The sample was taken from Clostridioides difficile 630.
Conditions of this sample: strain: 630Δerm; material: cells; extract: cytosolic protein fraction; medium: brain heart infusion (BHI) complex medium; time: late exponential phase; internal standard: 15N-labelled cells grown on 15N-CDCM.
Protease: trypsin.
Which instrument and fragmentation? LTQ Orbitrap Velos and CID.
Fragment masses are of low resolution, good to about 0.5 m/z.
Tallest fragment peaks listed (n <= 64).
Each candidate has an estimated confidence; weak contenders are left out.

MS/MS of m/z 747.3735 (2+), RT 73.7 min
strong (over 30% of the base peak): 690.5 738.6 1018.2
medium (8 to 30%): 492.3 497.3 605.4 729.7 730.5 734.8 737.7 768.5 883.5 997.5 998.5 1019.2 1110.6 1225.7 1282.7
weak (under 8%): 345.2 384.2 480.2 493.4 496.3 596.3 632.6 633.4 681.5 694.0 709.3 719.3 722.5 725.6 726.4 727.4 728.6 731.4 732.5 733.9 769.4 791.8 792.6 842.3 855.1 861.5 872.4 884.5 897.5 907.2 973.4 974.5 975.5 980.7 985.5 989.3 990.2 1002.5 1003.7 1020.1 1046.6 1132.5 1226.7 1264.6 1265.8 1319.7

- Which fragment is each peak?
    345.2 y3
  492.3 y4
  605.4 y5
  768.5 y6
  883.5 y7
  997.5 y8
  1110.6 y9
  1225.7 y10
  1282.7 y11
  690.5 y12^2
  384.2 b4
  497.3 b5
  726.4 b7
  1002.5 b9
  1319.7 b12
  1264.6 y11-H2O
  480.2 b5-NH3
  709.3 b7-NH3
  872.4 b8-NH3
  985.5 b9-NH3
  1132.5 b10-NH3
  974.5 a9
  738.6 p-H2O^2
  493.4 y4+i
  727.4 b7+i
  769.4 y6+i
  884.5 y7+i
  998.5 y8+i
  1226.7 y10+i

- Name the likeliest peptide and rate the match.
  NPGDLNDYIFGIR (99%)

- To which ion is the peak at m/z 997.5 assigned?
  Peak m/z 997.5 -> y8: the last 8 residues (NDYIFGIR), charge 1+.